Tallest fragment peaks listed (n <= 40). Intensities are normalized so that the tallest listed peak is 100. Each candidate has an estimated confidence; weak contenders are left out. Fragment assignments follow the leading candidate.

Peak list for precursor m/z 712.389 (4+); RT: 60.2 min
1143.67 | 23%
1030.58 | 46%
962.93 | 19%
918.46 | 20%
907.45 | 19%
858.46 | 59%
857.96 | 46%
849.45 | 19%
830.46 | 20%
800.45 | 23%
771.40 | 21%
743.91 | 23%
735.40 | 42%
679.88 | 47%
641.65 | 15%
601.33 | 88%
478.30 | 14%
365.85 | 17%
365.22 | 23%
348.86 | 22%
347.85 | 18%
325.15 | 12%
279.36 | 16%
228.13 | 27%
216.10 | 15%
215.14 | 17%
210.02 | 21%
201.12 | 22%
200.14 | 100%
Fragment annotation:
601.33,y5
365.22,y6(2+)
830.46,y7
1030.58,y9
1143.67,y10
679.88,y12(2+)
743.91,y13(2+)
800.45,y14(2+)
857.96,y15(2+)
771.40,b7
918.46,b8
735.40,y13-17(2+)
849.45,y15-17(2+)
200.14,internal NI-28
201.12,internal LS
215.14,internal TL
216.10,internal QS
228.13,internal NI
858.46,y15(2+) isotope
First choice: SKNIQEAFTLDLQSQLSITKPELSR
Certainty: 0.90
Competing matches: none
PTMs: none
Matched intensity: 80%
From protein: Protein SCP160 (SCP160, P06105)
Residues the ladder does not order: S1-A7, T9-L10, S14-Q15, S17-I18, P21-R25

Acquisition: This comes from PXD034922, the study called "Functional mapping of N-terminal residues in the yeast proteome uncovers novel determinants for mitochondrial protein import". The biological material was derived from Saccharomyces cerevisiae. The sample: strain: BY4741; material: cells; genotype: ARD1-protein A tagged; treatment: bait Ard1p (NatA); extract: IgG affinity purification of translating ribosomes (sel-TRAP). Proteolysis was carried out with trypsin. The instrument was Q Exactive, and the fragmentation method was HCD.